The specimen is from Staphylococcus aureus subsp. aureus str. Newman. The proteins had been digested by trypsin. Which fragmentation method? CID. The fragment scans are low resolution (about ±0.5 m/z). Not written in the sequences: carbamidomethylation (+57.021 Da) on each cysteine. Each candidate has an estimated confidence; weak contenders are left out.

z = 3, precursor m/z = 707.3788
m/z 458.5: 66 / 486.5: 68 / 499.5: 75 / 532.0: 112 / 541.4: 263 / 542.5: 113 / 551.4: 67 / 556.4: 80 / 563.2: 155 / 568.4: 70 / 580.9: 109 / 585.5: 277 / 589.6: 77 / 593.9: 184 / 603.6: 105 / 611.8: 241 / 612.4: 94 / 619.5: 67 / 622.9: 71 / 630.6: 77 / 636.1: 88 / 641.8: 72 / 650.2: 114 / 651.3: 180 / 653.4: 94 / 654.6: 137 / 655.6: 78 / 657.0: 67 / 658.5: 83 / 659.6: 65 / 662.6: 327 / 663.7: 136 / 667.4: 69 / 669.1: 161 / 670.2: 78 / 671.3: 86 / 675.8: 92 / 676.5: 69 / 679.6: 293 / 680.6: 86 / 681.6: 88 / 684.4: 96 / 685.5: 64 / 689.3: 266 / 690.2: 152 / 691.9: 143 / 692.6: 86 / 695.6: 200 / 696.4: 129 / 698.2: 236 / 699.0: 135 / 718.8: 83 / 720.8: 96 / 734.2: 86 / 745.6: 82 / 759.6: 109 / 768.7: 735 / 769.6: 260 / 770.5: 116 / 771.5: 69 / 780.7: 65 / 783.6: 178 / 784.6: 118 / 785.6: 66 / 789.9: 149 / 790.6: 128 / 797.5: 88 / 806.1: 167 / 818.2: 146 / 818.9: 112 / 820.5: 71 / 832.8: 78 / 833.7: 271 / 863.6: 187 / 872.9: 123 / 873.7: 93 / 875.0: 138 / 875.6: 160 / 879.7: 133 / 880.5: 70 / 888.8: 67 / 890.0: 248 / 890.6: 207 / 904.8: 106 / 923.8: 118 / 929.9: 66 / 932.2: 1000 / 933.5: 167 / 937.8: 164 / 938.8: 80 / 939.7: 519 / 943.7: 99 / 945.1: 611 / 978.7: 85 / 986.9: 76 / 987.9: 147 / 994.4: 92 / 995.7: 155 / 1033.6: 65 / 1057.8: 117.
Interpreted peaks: {"b9 2+": 532.0, "y5": 541.4, "y5 M+1": 542.5, "b5": 556.4, "b10 2+": 589.6, "y6": 654.6, "b12 2+": 734.2, "y7": 783.6, "b13 2+": 790.6, "b7": 820.5, "y16 2+": 932.2, "y8": 943.7}
Assignment: KKDALTYIEN[+0.9840]CELPVVVK
Probability: 0.75
Alternative assignments: KKDALTYIENCELPVVVK picked at isotope +1, probability 0.10
A deamidated peptide is hard to tell from a heavier isotope of the unmodified one.